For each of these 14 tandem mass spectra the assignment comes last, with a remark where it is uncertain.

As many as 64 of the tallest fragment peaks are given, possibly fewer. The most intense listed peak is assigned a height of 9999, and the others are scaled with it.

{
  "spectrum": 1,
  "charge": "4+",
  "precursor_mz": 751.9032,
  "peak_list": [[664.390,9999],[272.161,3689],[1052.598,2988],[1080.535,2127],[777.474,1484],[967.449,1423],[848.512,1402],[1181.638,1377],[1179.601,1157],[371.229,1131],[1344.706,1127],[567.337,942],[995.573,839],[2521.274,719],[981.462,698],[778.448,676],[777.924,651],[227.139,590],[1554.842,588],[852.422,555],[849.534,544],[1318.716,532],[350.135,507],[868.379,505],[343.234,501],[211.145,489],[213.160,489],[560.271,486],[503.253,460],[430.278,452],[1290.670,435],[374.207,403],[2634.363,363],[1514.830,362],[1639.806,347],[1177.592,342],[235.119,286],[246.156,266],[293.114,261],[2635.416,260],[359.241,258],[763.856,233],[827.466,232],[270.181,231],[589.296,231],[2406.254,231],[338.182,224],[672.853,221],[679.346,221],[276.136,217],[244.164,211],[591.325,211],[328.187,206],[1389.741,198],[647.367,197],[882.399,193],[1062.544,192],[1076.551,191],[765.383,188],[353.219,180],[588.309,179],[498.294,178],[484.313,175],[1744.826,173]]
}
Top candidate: TGIVLDSGDGVTHVVPIYEGFALPHAIAR [secure, 99%]
PTMs: none | Intensity explained: 74% | Bond coverage: 17 of 28 | Neutral mass: 3003.584 Da
Explained peaks: y6+ (664.390) | b3+ (272.161) | y10+ (1052.598) | y7+ (777.474) | y8+ (848.512) | y11+ (1181.638) | b4+ (371.229) | y12+ (1344.706) | y5+ (567.337) | y9+ (995.573) | y24+ (2521.274) | y14++ (777.924) | y14+ (1554.842) | int(YEG) (350.135) | a4+ (343.234) | int(PI) (211.145) | int(IV) (213.160) | int(PIYEG) (560.271) | int(PIYE) (503.253) | y4+ (430.278) | int(PIY) (374.207) | y25+ (2634.363) | int(PH) (235.119) | y2+ (246.156) | int(YE) (293.114) | y3+ (359.241) | y15++ (827.466) | int(GIV) (270.181) | y23+ (2406.254) | int(VTH) (338.182) | y12++ (672.853) | int(GFA) (276.136) | a3+ (244.164) | y11++ (591.325) | int(VLD) (328.187) | y6-NH3+ (647.367) | b4-H2O+ (353.219) | y9++ (498.294) | b5+ (484.313)

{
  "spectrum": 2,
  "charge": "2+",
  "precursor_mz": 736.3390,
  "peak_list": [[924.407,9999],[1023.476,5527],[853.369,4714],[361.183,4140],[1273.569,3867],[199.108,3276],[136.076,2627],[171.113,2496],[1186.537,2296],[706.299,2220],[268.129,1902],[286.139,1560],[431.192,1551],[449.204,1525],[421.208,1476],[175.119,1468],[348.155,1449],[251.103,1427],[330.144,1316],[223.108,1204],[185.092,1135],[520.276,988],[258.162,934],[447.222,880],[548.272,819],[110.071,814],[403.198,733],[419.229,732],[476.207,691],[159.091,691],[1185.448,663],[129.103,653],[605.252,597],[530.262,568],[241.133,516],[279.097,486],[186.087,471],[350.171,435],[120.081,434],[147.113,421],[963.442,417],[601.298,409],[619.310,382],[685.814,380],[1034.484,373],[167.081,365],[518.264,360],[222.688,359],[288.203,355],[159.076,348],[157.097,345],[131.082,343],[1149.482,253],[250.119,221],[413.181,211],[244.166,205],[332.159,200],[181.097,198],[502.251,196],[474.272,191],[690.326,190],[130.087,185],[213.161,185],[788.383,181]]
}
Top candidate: TPSYVAFTEDGER [secure, 99%]
PTMs: none | Intensity explained: 86% | Bond coverage: 11 of 12 | Neutral mass: 1470.663 Da
Explained peaks: y8+ (924.407) | y9+ (1023.476) | y7+ (853.369) | y3+ (361.183) | y11+ (1273.569) | b2+ (199.108) | immonium Y (136.076) | a2+ (171.113) | y10+ (1186.537) | y6+ (706.299) | b3-H2O+ (268.129) | b3+ (286.139) | b4-H2O+ (431.192) | b4+ (449.204) | a4+ (421.208) | y1+ (175.119) | int(PSY) (348.155) | int(SY) (251.103) | int(PSY-H2O) (330.144) | int(SY-CO) (223.108) | int(PS) (185.092) | a5+ (520.276) | int(PSYV) (447.222) | b5+ (548.272) | int(VAFT) (419.229) | y4+ (476.207) | y5+ (605.252) | b5-H2O+ (530.262) | int(SYV) (350.171) | immonium F (120.081) | b6-H2O+ (601.298) | b6+ (619.310) | y12++ (685.814) | int(PS-H2O) (167.081) | int(PSYVA) (518.264) | int(PS-CO) (157.097) | int(SYV-H2O) (332.159) | b2-H2O+ (181.097)

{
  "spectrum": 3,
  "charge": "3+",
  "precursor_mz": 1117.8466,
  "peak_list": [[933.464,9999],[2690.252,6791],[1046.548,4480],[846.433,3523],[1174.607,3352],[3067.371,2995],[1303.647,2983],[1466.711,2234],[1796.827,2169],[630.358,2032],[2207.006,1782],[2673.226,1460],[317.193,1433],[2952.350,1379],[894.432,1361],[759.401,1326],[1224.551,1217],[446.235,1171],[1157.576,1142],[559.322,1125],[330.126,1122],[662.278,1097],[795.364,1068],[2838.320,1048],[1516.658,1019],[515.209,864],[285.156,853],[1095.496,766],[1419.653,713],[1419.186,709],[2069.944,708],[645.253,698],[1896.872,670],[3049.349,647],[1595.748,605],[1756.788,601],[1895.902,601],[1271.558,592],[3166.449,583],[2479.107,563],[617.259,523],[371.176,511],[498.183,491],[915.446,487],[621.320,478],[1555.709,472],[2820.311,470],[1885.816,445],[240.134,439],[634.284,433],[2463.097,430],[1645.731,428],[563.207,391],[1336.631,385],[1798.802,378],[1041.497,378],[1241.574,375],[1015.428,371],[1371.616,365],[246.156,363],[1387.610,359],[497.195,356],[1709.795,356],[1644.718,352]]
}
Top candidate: unidentified
Neutral mass: 3350.518 Da

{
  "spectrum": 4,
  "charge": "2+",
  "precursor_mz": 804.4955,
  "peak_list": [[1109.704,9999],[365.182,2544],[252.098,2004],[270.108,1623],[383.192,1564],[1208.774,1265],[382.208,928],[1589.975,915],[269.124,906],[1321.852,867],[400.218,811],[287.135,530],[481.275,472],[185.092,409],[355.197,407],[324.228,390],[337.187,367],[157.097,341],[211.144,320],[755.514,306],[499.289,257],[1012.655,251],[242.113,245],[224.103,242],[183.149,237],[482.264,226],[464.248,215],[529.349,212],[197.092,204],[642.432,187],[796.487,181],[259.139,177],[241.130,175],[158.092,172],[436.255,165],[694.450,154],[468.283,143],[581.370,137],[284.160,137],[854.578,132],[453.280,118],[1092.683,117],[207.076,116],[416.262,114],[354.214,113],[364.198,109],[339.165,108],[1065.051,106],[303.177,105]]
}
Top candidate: [Carbamidomethyl]-QTLVPGTVLILLAGR [uncertain, 55%]; or something unlisted [uncertain, 45%]
Neutral mass: 1606.976 Da
Explained peaks: y11+ (1109.704) | b2-NH3+ (270.108) | b3-NH3+ (383.192) | y12+ (1208.774) | b3-H2O+ (382.208) | b2-H2O+ (269.124) | y13+ (1321.852) | b3+ (400.218) | b2+ (287.135) | b4-H2O+ (481.275) | int(VPGT) (355.197) | y7+ (755.514) | b4+ (499.289) | y10+ (1012.655) | b4-NH3+ (482.264) | y5+ (529.349) | y6+ (642.432) | a2+ (259.139) | a1+ (158.092) | int(PGTVL) (468.283) | y8+ (854.578) | y11-NH3+ (1092.683) | y4+ (416.262) | y3+ (303.177)

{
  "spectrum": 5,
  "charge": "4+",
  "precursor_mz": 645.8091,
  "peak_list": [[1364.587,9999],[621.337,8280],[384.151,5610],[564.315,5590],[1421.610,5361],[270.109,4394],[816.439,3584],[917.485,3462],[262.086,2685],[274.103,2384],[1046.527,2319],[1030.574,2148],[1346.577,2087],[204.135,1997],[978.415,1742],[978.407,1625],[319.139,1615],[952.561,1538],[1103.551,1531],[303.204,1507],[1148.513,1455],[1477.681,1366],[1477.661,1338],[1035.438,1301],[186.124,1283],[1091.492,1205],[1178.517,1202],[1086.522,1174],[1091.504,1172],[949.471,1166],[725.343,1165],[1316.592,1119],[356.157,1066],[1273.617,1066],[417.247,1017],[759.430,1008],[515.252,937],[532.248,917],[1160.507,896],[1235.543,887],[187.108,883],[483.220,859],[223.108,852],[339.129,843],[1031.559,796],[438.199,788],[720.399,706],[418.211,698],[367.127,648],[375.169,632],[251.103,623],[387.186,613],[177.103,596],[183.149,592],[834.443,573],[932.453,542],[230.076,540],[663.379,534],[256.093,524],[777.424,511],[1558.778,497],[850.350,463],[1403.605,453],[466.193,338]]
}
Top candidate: no peptide assigned
Neutral mass: 2579.207 Da

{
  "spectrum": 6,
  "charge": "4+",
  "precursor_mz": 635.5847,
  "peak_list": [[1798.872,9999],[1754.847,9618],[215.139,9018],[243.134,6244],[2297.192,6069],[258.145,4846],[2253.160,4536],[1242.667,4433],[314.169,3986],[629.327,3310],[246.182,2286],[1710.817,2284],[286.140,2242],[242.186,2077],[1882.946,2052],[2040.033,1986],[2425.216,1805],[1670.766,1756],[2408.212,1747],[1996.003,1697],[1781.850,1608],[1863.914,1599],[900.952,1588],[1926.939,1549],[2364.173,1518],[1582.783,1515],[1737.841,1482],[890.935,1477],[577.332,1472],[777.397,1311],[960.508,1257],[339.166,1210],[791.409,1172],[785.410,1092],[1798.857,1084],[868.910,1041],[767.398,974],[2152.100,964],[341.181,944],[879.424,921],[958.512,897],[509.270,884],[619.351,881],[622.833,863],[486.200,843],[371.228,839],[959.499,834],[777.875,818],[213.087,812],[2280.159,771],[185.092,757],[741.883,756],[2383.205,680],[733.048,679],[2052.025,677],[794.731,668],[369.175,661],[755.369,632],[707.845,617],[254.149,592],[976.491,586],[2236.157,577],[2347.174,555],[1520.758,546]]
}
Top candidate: no confident match
Neutral mass: 2538.310 Da

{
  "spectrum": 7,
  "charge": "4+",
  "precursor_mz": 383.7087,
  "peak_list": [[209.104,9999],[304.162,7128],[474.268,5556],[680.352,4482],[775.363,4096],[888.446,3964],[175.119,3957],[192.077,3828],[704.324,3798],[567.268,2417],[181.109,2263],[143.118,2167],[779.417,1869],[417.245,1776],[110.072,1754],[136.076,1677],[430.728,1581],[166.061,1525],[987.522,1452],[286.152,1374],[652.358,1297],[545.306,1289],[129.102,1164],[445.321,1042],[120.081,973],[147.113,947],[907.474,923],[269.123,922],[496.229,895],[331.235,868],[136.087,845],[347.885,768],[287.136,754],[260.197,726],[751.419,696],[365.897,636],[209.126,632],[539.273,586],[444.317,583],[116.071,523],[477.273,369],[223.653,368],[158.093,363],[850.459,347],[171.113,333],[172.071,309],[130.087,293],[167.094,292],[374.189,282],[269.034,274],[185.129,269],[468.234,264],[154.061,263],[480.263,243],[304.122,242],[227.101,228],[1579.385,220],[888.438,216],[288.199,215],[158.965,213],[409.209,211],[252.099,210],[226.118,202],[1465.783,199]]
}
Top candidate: [Carbamidomethyl]-AHPFGHALVAGIER [favoured, 70%]; or something unlisted [outside chance, 30%]
Neutral mass: 1530.806 Da
Explained peaks: int(HA) (209.104) | y2+ (304.162) | y4+ (474.268) | b7+ (775.363) | b8+ (888.446) | y1+ (175.119) | b6+ (704.324) | b5+ (567.268) | int(HA-CO) (181.109) | int(VA-CO) (143.118) | y3+ (417.245) | immonium H (110.072) | b9+ (987.522) | y2-H2O+ (286.152) | y5+ (545.306) | immonium F (120.081) | y2-NH3+ (287.136) | y3++ (209.126) | a5+ (539.273) | y1-NH3+ (158.093) | int(VA) (171.113) | int(AL) (185.129)

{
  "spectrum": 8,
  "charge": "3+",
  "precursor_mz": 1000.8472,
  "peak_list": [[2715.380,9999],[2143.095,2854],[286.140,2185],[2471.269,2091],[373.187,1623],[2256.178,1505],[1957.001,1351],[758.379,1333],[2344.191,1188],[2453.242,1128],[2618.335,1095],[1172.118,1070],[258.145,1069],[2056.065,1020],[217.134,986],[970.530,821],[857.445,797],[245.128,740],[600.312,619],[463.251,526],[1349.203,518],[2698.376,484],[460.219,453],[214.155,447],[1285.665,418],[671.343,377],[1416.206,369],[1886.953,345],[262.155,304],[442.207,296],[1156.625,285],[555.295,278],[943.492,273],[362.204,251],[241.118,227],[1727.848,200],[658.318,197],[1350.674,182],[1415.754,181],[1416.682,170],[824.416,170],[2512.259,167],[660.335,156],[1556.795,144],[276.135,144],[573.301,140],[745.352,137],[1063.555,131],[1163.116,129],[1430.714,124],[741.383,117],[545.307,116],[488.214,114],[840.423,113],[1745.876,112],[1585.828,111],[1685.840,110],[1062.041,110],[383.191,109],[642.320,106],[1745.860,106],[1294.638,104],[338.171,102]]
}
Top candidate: [Carbamidomethyl]-LDPFQSLSVASIERDESVLVSAHTSAGK [favoured, 70%]; or something unlisted [outside chance, 30%]
Neutral mass: 2999.520 Da
Explained peaks: y26+ (2715.380) | y21+ (2143.095) | b2+ (286.140) | y24+ (2471.269) | int(PFQ) (373.187) | y22+ (2256.178) | y19+ (1957.001) | y8+ (758.379) | y24-H2O+ (2453.242) | y25+ (2618.335) | y23++ (1172.118) | a2+ (258.145) | y20+ (2056.065) | int(PF-CO) (217.134) | y10+ (970.530) | y9+ (857.445) | int(PF) (245.128) | y6+ (600.312) | y5+ (463.251) | y26-H2O++ (1349.203) | y26-NH3+ (2698.376) | int(PFQS) (460.219) | y13+ (1285.665) | y7+ (671.343) | y12+ (1156.625) | y18++ (943.492) | y4+ (362.204) | b5+ (658.318) | int(PFQSLS) (660.335) | y15+ (1556.795) | int(FQ) (276.135) | int(PFQSL) (573.301) | b6+ (745.352) | b19-H2O++ (1063.555) | y23-H2O++ (1163.116) | int(DPFQ) (488.214) | b7-H2O+ (840.423) | y16+ (1685.840) | b3+ (383.191)

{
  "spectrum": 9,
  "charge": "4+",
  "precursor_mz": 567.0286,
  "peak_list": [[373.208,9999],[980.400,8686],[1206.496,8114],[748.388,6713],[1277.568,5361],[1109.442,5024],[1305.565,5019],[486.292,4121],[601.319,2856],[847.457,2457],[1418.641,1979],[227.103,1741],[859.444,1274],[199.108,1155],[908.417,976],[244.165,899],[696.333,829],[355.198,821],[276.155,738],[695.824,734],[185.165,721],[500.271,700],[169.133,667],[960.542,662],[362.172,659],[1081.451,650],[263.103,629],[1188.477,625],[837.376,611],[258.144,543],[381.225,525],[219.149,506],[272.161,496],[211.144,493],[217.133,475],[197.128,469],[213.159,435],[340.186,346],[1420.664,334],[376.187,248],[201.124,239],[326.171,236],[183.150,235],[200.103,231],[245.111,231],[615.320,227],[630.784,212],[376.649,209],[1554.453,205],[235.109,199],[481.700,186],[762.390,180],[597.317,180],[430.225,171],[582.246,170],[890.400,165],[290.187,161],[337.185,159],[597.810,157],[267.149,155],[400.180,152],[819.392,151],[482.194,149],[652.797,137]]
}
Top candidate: AAGAESVQIDEPVLVFDLPEK + a calcium ion in place of two protons (+37.947 Da) (site open) [probable, 90%]
Source protein: 5-methyltetrahydropteroyltriglutamate--homocysteine S-methyltransferase (BJF96_g7492, A0A2J8FR33) | Protein's organism: Verticillium dahliae | Neutral mass: 2264.085 Da
Explained peaks: y3+ (373.208) | b10+ (980.400) | b12+ (1206.496) | y6+ (748.388) | a13+ (1277.568) | b11+ (1109.442) | b13+ (1305.565) | y4+ (486.292) | y5+ (601.319) | y7+ (847.457) | b14+ (1418.641) | int(EP) (227.103) | int(EP-CO) (199.108) | b8-H2O+ (696.333) | y3-H2O+ (355.198) | y2+ (276.155) | int(VL-CO) (185.165) | int(PV-CO) (169.133) | y8+ (960.542) | int(VFD) (362.172) | a11+ (1081.451) | int(FD) (263.103) | b12-H2O+ (1188.477) | y2-H2O+ (258.144) | int(LP) (211.144) | int(PV) (197.128) | int(VL) (213.159) | int(LPE) (340.186) | y12-H2O+ (1420.664) | int(FDL) (376.187) | int(EPV) (326.171) | int(LP-CO) (183.150) | b3+ (200.103) | int(FD-CO) (235.109) | b5+ (400.180)

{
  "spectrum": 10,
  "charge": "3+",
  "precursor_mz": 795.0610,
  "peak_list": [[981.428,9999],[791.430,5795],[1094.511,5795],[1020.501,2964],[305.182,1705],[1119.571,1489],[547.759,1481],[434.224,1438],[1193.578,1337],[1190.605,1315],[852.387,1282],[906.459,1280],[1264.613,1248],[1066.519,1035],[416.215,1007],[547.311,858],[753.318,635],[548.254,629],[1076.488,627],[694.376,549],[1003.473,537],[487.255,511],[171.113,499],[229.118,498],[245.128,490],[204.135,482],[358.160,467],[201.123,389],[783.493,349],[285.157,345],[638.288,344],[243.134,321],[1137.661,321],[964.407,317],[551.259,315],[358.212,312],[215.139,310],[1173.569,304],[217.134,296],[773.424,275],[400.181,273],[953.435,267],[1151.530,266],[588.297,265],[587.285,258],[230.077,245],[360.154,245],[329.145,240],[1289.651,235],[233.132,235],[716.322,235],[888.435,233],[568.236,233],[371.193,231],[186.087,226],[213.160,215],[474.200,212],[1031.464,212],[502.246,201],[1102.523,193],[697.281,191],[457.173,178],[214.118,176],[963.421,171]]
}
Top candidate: unidentified
Neutral mass: 2382.161 Da

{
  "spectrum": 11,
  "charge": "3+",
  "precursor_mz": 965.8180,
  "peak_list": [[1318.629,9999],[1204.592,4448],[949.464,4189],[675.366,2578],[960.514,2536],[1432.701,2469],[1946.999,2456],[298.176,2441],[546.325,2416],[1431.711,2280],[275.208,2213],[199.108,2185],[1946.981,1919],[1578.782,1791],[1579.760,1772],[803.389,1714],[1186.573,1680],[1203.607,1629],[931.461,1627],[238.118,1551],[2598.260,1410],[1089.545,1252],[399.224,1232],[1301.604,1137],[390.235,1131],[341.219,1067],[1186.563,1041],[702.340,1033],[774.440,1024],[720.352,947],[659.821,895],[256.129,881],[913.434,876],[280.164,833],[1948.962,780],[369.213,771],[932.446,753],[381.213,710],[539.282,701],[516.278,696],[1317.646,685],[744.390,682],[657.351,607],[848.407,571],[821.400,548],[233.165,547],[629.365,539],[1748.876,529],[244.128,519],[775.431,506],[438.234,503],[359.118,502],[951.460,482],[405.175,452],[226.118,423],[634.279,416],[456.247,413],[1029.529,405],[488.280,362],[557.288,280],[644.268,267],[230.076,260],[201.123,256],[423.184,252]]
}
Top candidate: TPVTGTYTQPTGLFIN[Deamidated]NEWVEGVDKK [favoured, 70%]; or TPVTGTYTQPTGLFINN[Deamidated]EWVEGVDKK [outside chance, 30%]
Localization is not certain.
Source protein: Aldehyde dehydrogenase (BJF96_g7982, A0A2J8BVM0) | Protein's organism: Verticillium dahliae | Neutral mass: 2894.432 Da
Explained peaks for the leading candidate: y11+ (1318.629) | b12+ (1204.592) | b9+ (949.464) | y6+ (675.366) | y8+ (960.514) | b3+ (298.176) | y5+ (546.325) | y12+ (1431.711) | y2+ (275.208) | b2+ (199.108) | y17+ (1946.981) | y13+ (1578.782) | b8-H2O+ (803.389) | b12-H2O+ (1186.573) | y10+ (1203.607) | b9-H2O+ (931.461) | int(PTG-H2O) (238.118) | y23+ (2598.260) | y9+ (1089.545) | b4+ (399.224) | y11-NH3+ (1301.604) | y3+ (390.235) | b7-H2O+ (702.340) | y7+ (774.440) | b7+ (720.352) | y11++ (659.821) | int(PTG) (256.129) | b3-H2O+ (280.164) | int(PTGL) (369.213) | b9-NH3+ (932.446) | b4-H2O+ (381.213) | b6-H2O+ (539.282) | int(PTGLF) (516.278) | y6-H2O+ (657.351) | b8+ (821.400) | int(PTGLFI) (629.365) | y15+ (1748.876) | int(DK) (244.128) | b5-H2O+ (438.234) | int(N[Deamidated]NE) (359.118) | int(QP) (226.118) | b5+ (456.247) | b6+ (557.288) | int(N[Deamidated]N) (230.076) | int(VT) (201.123) | int(TGTY) (423.184)

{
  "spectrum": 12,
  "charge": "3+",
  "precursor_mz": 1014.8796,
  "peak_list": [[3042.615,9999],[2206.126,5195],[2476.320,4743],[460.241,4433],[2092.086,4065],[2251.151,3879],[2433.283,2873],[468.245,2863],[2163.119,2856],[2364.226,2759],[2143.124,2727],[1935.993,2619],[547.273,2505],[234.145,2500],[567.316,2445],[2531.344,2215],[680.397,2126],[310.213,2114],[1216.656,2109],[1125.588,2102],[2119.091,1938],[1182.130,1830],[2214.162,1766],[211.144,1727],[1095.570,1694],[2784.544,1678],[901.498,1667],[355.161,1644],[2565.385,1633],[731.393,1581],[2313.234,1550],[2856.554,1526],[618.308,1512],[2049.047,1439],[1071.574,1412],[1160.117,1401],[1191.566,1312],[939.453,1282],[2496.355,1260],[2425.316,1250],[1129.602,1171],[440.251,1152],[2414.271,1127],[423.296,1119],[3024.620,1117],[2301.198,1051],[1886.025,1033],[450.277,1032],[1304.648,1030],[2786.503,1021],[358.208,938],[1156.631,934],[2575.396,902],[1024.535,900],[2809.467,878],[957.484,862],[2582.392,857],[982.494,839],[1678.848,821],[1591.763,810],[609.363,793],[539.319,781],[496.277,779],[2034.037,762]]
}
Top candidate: ADAPLVLLSAGVGVTPLTSILDAVLASPESK, carrying a calcium ion in place of two protons (+37.947 Da) at an undetermined site [probable, 90%]
Neutral mass: 3041.617 Da
Explained peaks: precursor+ (3042.615) | y25+ (2476.320) | y4+ (460.241) | y21+ (2092.086) | b5+ (468.245) | y22+ (2163.119) | y19+ (1935.993) | y5+ (547.273) | y2+ (234.145) | b6+ (567.316) | b7+ (680.397) | int(PLV) (310.213) | y23++ (1125.588) | y24++ (1182.130) | int(PL) (211.144) | y9+ (901.498) | b4+ (355.161) | b27-H2O+ (2565.385) | y7+ (731.393) | y29+ (2856.554) | y6+ (618.308) | b26+ (2496.355) | b25+ (2425.316) | a5+ (440.251) | int(PLVL) (423.296) | y26+ (2575.396) | b29+ (2809.467) | y16+ (1678.848) | a6+ (539.319)

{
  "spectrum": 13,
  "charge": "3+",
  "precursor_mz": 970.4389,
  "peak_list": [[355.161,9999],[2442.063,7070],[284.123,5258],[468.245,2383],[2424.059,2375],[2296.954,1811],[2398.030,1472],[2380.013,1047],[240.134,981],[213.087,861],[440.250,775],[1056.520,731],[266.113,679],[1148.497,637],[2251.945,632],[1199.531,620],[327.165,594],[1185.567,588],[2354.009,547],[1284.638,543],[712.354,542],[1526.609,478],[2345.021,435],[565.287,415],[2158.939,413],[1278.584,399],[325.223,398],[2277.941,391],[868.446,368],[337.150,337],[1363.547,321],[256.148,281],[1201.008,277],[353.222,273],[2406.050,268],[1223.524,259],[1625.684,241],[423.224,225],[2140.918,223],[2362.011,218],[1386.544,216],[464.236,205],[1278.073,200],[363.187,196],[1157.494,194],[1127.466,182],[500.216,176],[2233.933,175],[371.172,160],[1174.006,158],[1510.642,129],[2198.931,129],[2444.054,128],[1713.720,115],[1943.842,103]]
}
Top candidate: DPAAIPWSETGAEYVVESTGVFTTTDK, carrying a calcium ion in place of two protons (+37.947 Da) at an undetermined site [probable, 90%]
Neutral mass: 2908.295 Da
Explained peaks: b4+ (355.161) | y22+ (2442.063) | b3+ (284.123) | b5+ (468.245) | y22-H2O+ (2424.059) | int(PAA) (240.134) | b2+ (213.087) | a5+ (440.250) | y10+ (1056.520) | b3-H2O+ (266.113) | a4+ (327.165) | y11+ (1185.567) | y12+ (1284.638) | y6+ (712.354) | b14+ (1526.609) | b22+ (2345.021) | y20+ (2158.939) | y23++ iso1 (1278.584) | y8+ (868.446) | b4-H2O+ (337.150) | b13+ (1363.547) | b15+ (1625.684) | y20-H2O+ (2140.918) | y4+ (464.236) | y23++ (1278.073) | y3+ (363.187) | int(PWSE) (500.216) | int(PWS) (371.172)

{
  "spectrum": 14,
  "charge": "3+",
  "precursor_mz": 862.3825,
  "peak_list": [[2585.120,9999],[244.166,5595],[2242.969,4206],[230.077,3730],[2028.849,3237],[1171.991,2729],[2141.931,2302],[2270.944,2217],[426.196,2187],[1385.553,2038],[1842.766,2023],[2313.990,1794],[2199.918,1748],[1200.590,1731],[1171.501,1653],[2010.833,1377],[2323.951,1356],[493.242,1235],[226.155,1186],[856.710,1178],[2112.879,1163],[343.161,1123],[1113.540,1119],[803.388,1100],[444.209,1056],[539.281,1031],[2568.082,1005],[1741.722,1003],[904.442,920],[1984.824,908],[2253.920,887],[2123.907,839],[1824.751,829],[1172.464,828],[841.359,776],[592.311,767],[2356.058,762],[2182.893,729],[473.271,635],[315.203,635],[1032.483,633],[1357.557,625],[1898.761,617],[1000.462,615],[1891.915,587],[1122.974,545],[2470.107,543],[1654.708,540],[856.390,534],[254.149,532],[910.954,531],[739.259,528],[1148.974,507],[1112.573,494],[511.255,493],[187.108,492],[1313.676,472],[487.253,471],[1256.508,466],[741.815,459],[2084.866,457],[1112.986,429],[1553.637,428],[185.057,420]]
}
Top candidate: DNLTLWTSSEAEPAQTGSGESAAPK plus a calcium ion in place of two protons (+37.947 Da), site not determined [probable, 90%]
Source protein: 14-3-3 domain-containing protein (BJF96_g4740, A0A444S428) | Protein's organism: Verticillium dahliae | Neutral mass: 2584.126 Da
Explained peaks: precursor+ (2585.120) | y2+ (244.166) | y22+ (2242.969) | b2+ (230.077) | y20+ (2028.849) | y21+ (2141.931) | b22+ (2270.944) | b4-H2O+ (426.196) | b12+ (1385.553) | y19+ (1842.766) | b21+ (2199.918) | y13+ (1200.590) | y20-H2O+ (2010.833) | b23-H2O+ (2323.951) | y2-H2O+ (226.155) | precursor-NH3+++ (856.710) | b20+ (2112.879) | b3+ (343.161) | y9+ (803.388) | b4+ (444.209) | b5-H2O+ (539.281) | y18+ (1741.722) | y10+ (904.442) | b22-NH3+ (2253.920) | y21-H2O+ (2123.907) | y19-H2O+ (1824.751) | y23+ (2356.058) | b21-NH3+ (2182.893) | y5+ (473.271) | y3+ (315.203) | y11+ (1032.483) | a12+ (1357.557) | b9-H2O+ (1000.462) | y24+ (2470.107) | y17+ (1654.708) | precursor-H2O+++ (856.390) | a20+ (2084.866) | y22-H2O++ (1112.986) | b14+ (1553.637)

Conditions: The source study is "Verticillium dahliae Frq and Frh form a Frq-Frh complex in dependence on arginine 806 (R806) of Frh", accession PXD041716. The sample was prepared from Verticillium dahliae JR2. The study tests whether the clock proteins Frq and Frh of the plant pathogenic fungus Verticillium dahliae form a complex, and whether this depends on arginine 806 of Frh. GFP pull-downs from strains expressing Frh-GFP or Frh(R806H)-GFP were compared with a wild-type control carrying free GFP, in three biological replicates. Mycelia grown 2 days in simulated xylem medium in light; GFP-trap pull-down; chloroform-methanol extraction; trypsin digestion with RapiGest; StageTip cleanup; LC-MS/MS on Q Exactive HF (HCD); MaxQuant/Perseus label-free analysis. Protein cleavage by trypsin. The data come from Q Exactive HF. Note that fragments of known charge are reported as if singly charged.